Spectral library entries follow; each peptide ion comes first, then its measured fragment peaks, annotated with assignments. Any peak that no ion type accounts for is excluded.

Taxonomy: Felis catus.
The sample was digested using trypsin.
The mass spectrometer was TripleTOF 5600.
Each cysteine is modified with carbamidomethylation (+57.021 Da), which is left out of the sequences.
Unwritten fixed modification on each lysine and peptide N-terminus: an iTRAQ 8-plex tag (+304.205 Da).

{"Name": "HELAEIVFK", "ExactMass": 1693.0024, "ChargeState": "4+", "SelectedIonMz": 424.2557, "msms": [[102.055,10,"imm E"],[110.073,27,"imm H"],[305.211,17,"cleaved tag"],[314.168,8,"internal ELA"],[414.276,14,"a1"],[442.272,28,"b1"],[451.323,42,"y1"],[543.317,10,"a2"],[571.312,100,"b2"],[598.388,24,"y2"],[656.404,14,"a3"],[684.394,43,"b3"],[755.429,30,"b4"],[884.470,73,"b5"]]}
Confidence: confident, 99%

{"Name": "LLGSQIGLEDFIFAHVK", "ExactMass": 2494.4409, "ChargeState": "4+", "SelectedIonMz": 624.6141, "msms": [[110.072,23,"imm H"],[358.159,15,"internal LED"],[390.299,14,"a1"],[418.295,100,"b1"],[451.316,63,"y1"],[531.379,37,"b2"],[550.382,20,"y2"],[588.395,24,"b3"],[803.491,38,"b5"],[905.545,16,"y5"],[1579.858,11,"y11"]]}
Confidence: confident, 99%